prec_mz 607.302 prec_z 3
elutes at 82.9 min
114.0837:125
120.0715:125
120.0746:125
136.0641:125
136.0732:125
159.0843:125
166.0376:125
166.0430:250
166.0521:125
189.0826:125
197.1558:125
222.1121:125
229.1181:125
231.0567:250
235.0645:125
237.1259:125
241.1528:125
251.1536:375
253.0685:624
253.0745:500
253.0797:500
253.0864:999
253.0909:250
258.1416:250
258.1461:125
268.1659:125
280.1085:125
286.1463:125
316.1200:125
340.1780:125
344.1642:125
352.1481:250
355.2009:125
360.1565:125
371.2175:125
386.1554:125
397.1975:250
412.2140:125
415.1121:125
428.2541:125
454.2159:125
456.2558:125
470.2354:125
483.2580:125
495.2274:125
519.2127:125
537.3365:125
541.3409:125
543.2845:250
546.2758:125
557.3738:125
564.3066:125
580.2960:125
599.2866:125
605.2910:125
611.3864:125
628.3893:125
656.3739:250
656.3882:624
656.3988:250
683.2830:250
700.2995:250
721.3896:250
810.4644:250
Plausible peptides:
1) KEWVLPGLSDDDIVSM(ox) (0.65)
Observed mass: 1818.884 Da
What each peak is:
  166.0521 y1
  253.0864 y2
  258.1461 b2
  352.1481 y3
  543.2845 b4
  656.3739 b5
  810.4644 b7

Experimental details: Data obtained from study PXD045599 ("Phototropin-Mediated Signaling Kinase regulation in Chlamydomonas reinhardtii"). The sample analysed here came from Chlamydomonas reinhardtii. Protein cleavage by trypsin. The instrument was TripleTOF 5600.